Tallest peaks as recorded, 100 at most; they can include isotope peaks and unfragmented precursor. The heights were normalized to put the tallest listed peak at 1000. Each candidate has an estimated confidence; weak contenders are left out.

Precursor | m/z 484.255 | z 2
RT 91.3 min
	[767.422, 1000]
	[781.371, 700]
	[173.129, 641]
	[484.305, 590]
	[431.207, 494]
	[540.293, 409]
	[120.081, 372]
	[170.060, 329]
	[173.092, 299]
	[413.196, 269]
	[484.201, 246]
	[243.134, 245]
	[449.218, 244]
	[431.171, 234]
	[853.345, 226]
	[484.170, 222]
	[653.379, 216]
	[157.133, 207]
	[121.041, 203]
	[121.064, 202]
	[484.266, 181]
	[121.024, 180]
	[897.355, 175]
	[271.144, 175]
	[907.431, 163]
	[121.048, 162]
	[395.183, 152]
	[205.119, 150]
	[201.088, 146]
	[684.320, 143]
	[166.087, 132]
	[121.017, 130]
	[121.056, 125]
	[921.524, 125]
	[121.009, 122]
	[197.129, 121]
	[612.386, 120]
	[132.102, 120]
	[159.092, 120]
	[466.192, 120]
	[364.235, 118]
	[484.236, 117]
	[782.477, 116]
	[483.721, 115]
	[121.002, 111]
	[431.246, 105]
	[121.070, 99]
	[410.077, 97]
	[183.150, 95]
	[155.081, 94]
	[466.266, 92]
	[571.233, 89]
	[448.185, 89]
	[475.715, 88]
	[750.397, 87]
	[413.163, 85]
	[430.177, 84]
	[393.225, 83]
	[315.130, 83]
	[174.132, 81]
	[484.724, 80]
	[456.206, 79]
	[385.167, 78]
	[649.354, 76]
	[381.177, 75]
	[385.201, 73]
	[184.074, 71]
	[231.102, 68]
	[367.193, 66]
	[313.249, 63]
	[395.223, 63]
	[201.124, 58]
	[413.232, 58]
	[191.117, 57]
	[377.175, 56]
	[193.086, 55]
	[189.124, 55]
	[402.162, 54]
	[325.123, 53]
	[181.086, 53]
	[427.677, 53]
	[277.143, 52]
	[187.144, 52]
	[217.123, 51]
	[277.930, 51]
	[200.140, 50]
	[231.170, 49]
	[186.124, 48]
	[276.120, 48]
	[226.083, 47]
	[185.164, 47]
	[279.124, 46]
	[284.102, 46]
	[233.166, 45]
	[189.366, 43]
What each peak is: imm F 120.081, y1 166.087, a2 173.092, b2 201.088, b3 315.130, y3 393.225, y4 540.293, y5 653.379, y6-NH3 750.397, y6 767.422
Likeliest peptide: AENLFRAF, 99%
Modifications: none | Formula: C45H66N12O12 | Calculated monoisotopic mass: 966.4923 Da | Explained intensity: 20% | Bond coverage: 5 of 7 | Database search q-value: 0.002 | From protein: DNA-dependent protein kinase catalytic subunit (PRKDC, P78527) | Location: 193-200 | Species: Homo sapiens | Precursor neutral mass: 966.495 Da | Residues the ladder does not order: A1-E2, R6-A7

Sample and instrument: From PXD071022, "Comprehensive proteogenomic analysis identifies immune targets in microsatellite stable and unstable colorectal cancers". Sample from Homo sapiens. HLA class I immunopeptidomics of primary colorectal tumours was combined with matched RNA-seq. The aim was to find tumour-associated and aberrantly expressed tumour-specific antigens, and to test whether microsatellite-stable tumours are antigen poor compared with microsatellite-unstable ones. Each tumour gave one immunoprecipitation, injected twice. Experimental condition: material: primary tumor tissue (rectum); clinical group: rectum adenocarcinoma; extract: HLA class I peptides (W6/32 immunoprecipitation). Data were acquired on peptides that had not been treated with a protease. The data come from Orbitrap Ascend.